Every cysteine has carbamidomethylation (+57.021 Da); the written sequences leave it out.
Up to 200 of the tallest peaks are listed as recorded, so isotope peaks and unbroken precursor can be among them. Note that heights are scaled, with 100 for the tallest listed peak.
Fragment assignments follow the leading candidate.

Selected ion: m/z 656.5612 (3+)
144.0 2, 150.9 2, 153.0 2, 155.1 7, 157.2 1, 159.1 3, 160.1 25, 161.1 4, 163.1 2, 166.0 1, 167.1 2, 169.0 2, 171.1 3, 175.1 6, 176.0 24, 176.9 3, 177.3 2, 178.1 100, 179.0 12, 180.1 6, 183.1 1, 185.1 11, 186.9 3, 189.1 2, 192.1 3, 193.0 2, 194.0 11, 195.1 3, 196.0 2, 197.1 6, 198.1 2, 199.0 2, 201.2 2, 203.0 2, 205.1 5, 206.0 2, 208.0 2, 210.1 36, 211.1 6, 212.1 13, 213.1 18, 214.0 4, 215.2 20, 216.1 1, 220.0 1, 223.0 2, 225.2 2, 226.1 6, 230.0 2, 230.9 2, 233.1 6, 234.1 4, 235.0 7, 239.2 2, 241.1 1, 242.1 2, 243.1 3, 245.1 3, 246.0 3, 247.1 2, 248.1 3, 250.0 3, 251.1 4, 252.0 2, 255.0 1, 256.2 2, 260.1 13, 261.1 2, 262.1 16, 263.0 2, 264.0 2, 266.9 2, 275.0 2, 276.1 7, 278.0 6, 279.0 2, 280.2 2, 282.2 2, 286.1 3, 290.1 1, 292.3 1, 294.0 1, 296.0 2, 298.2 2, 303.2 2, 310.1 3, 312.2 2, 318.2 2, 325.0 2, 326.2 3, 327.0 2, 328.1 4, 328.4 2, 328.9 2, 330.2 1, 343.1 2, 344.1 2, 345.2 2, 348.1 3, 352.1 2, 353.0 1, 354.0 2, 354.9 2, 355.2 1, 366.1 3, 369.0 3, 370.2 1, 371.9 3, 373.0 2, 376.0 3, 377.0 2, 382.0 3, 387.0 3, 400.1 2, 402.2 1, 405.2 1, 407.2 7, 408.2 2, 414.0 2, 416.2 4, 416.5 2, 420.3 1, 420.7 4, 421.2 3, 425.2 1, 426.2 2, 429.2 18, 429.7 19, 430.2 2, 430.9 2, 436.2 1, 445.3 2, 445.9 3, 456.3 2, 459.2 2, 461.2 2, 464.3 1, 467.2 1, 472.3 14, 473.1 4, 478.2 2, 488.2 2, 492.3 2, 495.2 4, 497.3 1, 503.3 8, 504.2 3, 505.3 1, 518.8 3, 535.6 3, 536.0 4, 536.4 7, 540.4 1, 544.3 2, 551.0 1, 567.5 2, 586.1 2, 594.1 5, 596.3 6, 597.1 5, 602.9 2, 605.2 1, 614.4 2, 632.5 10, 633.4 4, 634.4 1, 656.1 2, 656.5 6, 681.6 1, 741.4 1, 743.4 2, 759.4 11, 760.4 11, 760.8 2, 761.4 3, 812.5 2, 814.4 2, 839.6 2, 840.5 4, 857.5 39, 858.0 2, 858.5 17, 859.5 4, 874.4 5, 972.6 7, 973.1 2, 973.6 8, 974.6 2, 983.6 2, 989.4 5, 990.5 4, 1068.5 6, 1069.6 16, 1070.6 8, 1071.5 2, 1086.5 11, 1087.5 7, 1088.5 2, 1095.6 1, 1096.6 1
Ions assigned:
  1086.5 y8
  759.4 y5
  407.2 b3
  276.1 b2
  1087.5 y8 isotope
  175.1 y1
  989.4 y7
  990.5 y7 isotope
  408.2 b3 isotope
Assignment: CDMEVSCPDDYTCCR
Probability: 99%
Not ruled out: none
Chemical formula: C74H114N22O31S5
Precursor error: -0.3 ppm
Intensity explained: 6%
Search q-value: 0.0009
Observed mass: 1966.662 Da

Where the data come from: Digested with trypsin. Ions fragmented via HCD. Fragment m/z values are accurate only to about 0.5.